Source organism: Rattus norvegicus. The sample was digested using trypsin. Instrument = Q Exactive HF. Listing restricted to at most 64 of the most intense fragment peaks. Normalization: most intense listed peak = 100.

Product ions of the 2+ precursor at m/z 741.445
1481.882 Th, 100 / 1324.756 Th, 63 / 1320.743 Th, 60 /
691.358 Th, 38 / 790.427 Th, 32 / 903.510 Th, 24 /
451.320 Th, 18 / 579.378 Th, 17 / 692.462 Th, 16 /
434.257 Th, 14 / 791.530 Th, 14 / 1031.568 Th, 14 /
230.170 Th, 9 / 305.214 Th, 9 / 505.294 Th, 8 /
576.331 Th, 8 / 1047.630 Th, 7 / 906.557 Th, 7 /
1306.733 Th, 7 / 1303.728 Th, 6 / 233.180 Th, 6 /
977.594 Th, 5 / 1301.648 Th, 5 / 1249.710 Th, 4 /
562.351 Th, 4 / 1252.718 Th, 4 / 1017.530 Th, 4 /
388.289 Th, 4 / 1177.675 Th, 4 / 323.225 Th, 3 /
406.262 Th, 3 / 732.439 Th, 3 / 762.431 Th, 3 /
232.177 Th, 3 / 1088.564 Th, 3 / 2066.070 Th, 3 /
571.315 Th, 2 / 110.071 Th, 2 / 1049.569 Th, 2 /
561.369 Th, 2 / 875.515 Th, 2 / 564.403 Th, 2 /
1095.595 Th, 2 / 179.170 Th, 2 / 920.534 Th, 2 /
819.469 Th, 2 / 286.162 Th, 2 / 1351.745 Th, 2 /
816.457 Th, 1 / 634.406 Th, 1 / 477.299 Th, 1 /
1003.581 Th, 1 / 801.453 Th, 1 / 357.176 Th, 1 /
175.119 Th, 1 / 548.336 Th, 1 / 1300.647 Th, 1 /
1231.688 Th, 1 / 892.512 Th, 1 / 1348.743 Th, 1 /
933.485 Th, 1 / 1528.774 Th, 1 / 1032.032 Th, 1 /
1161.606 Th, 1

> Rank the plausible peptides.
(tmtpro)-EAADVIQK(tmtpro) (confident, 99%)

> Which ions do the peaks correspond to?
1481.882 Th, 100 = p / 1324.756 Th, 63 = ? / 1320.743 Th, 60 = ? /
691.358 Th, 38 = b4 / 790.427 Th, 32 = b5 / 903.510 Th, 24 = b6 /
451.320 Th, 18 = y1 / 579.378 Th, 17 = y2 / 692.462 Th, 16 = y3 /
434.257 Th, 14 = b1 / 791.530 Th, 14 = y4 / 1031.568 Th, 14 = b7 /
230.170 Th, 9 = ? / 305.214 Th, 9 = intact tag / 505.294 Th, 8 = b2 /
576.331 Th, 8 = b3 / 1047.630 Th, 7 = ? / 906.557 Th, 7 = y5 /
1306.733 Th, 7 = ? / 1303.728 Th, 6 = ? / 233.180 Th, 6 = ? /
977.594 Th, 5 = y6 / 1301.648 Th, 5 = ? / 1249.710 Th, 4 = ? /
562.351 Th, 4 = y2-NH3 / 1252.718 Th, 4 = ? / 1017.530 Th, 4 = ? /
388.289 Th, 4 = ? / 1177.675 Th, 4 = ? / 323.225 Th, 3 = ? /
406.262 Th, 3 = a1 / 732.439 Th, 3 = p-H2O++ / 762.431 Th, 3 = a5 /
232.177 Th, 3 = ? / 1088.564 Th, 3 = ? / 2066.070 Th, 3 = ? /
571.315 Th, 2 = ? / 110.071 Th, 2 = ? / 1049.569 Th, 2 = ? /
561.369 Th, 2 = y2-H2O / 875.515 Th, 2 = a6 / 564.403 Th, 2 = ? /
1095.595 Th, 2 = ? / 179.170 Th, 2 = ? / 920.534 Th, 2 = ? /
819.469 Th, 2 = ? / 286.162 Th, 2 = ? / 1351.745 Th, 2 = ? /
816.457 Th, 1 = ? / 634.406 Th, 1 = ? / 477.299 Th, 1 = a2 /
1003.581 Th, 1 = ? / 801.453 Th, 1 = ? / 357.176 Th, 1 = int. AADV /
175.119 Th, 1 = ? / 548.336 Th, 1 = a3 / 1300.647 Th, 1 = ? /
1231.688 Th, 1 = ? / 892.512 Th, 1 = ? / 1348.743 Th, 1 = ? /
933.485 Th, 1 = ? / 1528.774 Th, 1 = ? / 1032.032 Th, 1 = ? /
1161.606 Th, 1 = ?

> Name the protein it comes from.
Exocyst complex component 5 (Exoc5, P97878), residues 158 to 165.

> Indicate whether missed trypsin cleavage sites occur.
None.

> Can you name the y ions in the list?
y1, y2, y3, y4, y5 and y6.

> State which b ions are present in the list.
b1, b2, b3, b4, b5, b6 and b7.